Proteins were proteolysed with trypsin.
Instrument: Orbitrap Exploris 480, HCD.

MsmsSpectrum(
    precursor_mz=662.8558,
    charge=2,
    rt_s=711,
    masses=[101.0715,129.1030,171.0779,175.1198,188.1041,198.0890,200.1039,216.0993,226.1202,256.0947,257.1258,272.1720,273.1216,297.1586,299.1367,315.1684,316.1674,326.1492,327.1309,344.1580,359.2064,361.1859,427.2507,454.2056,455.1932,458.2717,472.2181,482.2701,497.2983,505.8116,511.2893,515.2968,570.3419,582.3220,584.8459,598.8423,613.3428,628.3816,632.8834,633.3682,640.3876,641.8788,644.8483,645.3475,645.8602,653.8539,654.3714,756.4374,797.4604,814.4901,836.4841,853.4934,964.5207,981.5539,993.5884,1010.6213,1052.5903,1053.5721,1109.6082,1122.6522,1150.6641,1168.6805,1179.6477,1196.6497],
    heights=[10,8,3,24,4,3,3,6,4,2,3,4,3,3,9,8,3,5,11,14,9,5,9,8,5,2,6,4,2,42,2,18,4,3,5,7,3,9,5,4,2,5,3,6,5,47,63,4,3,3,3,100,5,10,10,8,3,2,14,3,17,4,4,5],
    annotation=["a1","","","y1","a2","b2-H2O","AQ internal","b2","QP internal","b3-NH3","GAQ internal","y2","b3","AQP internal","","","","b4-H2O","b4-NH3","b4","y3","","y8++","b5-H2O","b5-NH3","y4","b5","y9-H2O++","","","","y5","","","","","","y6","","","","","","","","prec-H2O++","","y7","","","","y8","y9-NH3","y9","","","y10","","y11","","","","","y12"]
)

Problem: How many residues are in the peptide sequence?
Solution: Its length is 13 residues.

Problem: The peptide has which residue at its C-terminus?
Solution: R = arginine.

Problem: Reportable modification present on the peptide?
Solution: None to report.

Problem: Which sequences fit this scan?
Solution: QSGAQPQLGVSPR (confidence 99%)
Probably co-isolated: KGEPVAIGRLER, 2+, precursor 662.89. Ions: b3 315.1684, b5 511.2893, y7 814.4901, y9 1010.6213, b11 1150.6641